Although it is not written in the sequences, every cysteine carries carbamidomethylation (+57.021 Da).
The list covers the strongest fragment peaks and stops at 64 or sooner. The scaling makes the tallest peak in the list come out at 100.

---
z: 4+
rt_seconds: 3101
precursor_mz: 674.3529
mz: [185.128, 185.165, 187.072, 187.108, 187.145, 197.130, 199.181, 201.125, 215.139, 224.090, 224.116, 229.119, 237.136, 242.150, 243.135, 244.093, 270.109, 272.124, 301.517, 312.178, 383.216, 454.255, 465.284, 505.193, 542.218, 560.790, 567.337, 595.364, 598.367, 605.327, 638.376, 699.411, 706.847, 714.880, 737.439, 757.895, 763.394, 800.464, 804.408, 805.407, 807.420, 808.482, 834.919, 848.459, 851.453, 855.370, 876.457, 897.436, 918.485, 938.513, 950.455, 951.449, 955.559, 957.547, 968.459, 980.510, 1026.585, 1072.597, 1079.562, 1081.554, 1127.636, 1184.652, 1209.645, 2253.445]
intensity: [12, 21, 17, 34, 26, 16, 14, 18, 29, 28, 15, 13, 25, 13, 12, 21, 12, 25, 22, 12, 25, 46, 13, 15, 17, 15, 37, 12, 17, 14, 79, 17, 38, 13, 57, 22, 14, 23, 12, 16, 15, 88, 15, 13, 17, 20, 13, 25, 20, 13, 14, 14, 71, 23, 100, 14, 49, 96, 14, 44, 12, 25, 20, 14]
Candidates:
- ILTHCNTGALVSGGEGTAFAVALAAHR, probability 95%
Modifications: only the fixed ones
Elemental formula: C116H188N36O36S
Mass error: +4.3 ppm
Bonds covered: 16 of 26
Observed mass: 2693.382 Da
Fragment ions: 185.13 = AL internal, 187.07 = GE internal, 187.11 = VS internal, 187.15 = LT-CO internal, 197.13 = LT-H2O internal, 199.18 = a2, 215.14 = LT internal, 242.15 = GAL internal, 244.09 = GGE internal, 312.18 = y2, 383.22 = y3, 454.26 = y4, 465.28 = b4, 567.34 = y5, 638.38 = y6, 737.44 = y7, 757.90 = y16^2, 807.42 = y17^2, 808.48 = y8, 834.92 = b17^2, 897.44 = b8, 938.51 = y9-NH3, 950.46 = b9-H2O, 951.45 = b9-NH3, 955.56 = y9, 968.46 = b9, 1026.59 = y10, 1081.55 = b10, 1127.64 = y11, 1184.65 = y12

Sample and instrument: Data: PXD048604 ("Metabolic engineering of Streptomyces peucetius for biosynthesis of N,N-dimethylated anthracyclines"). Species sampled: Streptomyces peucetius subsp. caesius. The peptides come from proteins digested with trypsin. Tandem mass spectra were obtained on Q Exactive HF by means of HCD fragmentation.